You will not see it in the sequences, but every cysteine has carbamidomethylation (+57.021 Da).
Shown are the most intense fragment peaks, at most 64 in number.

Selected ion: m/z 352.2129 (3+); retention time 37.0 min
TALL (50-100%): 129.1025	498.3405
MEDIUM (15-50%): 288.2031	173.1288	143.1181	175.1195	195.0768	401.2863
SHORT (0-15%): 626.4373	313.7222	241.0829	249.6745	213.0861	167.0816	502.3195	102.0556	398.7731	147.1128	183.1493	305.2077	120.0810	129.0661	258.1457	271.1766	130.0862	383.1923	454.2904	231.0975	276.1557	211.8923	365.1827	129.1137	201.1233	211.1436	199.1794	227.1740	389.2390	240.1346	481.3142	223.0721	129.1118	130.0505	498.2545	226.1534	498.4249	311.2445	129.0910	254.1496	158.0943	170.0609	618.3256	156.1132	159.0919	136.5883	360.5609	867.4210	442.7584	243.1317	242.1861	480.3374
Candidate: EEGIKPILR
Match confidence: 0.99
Modified residues: none | Monoisotopic mass: 1053.6182 Da | Error: -1.3 ppm | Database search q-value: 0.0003 | Protein match: S1 RNA-binding domain-containing protein (CD630_01450, Q18CN4) | Species: Clostridioides difficile | Residues whose order the peaks leave open: G3-I4
Peaks accounted for: {"175.12": "y1", "288.20": "y2", "401.29": "y3", "498.34": "y4", "249.67": "y4²⁺", "626.44": "y5", "313.72": "y5²⁺", "398.77": "y7²⁺", "158.09": "y1-NH3", "271.18": "y2-NH3", "481.31": "y4-NH3", "305.21": "y5-NH3²⁺", "454.29": "y8-H2O²⁺", "241.08": "b2-H2O", "102.06": "a1", "231.10": "a2", "183.15": "int. PI-CO", "199.18": "int. IL-CO", "211.14": "int. PI", "226.15": "int. KP", "227.17": "int. IL", "242.19": "int. IK", "129.11": "imm R"}

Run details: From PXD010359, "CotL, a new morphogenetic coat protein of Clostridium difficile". Organism of origin: Clostridioides difficile 630. The sample: strain: 630; material: spores; extract: total spore proteins, urea 8 M. Proteolysis was carried out with trypsin. Instrument used: Q Exactive HF. Fragmentation used: HCD.